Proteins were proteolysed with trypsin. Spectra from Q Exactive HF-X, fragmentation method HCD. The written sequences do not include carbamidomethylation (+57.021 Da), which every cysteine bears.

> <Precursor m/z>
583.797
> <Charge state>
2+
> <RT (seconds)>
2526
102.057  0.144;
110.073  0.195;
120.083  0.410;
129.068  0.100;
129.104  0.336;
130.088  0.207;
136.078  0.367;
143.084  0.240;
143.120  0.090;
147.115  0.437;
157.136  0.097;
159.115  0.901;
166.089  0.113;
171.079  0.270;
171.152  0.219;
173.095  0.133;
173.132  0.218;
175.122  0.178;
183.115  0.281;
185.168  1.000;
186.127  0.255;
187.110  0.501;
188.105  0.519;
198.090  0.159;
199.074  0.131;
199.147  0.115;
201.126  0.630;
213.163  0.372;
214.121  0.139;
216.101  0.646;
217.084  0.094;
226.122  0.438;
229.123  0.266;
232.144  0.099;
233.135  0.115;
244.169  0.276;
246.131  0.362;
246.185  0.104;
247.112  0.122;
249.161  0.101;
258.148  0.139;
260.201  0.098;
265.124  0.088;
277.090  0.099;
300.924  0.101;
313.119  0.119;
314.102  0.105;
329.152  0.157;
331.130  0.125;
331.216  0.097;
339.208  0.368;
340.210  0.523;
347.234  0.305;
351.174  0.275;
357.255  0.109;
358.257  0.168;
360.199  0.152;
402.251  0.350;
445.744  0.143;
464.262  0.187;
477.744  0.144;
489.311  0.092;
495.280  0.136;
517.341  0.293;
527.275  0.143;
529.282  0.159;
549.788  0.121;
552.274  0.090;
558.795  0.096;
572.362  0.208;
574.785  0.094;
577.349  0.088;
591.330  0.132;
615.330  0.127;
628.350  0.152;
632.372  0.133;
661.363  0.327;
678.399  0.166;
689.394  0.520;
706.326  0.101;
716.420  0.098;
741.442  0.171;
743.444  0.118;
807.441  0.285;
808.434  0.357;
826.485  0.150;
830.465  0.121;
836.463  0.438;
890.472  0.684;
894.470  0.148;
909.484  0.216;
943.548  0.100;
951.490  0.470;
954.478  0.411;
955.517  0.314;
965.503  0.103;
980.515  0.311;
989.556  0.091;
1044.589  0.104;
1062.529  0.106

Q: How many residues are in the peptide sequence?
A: 11 residues in total.

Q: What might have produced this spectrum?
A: NTDFGDGITVK, probability 0.99

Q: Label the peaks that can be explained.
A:
120.083  immonium F
129.104  y1-18
130.088  y1-17
147.115  y1
188.105  a2
198.090  b2-18
199.074  b2-17
216.101  b2
246.185  y2
313.119  b3-18
314.102  b3-17
331.130  b3
347.234  y3
517.341  y5
574.785  p-18(2+)
632.372  y6
689.394  y7
836.463  y8
951.490  y9
Likely interfering peptide: SVATFGDSAALK (2+), giving b2 187.110, b3 258.148, y2 260.201, y5 489.311, y7 661.363, y8 808.434, y9 909.484, y10 980.515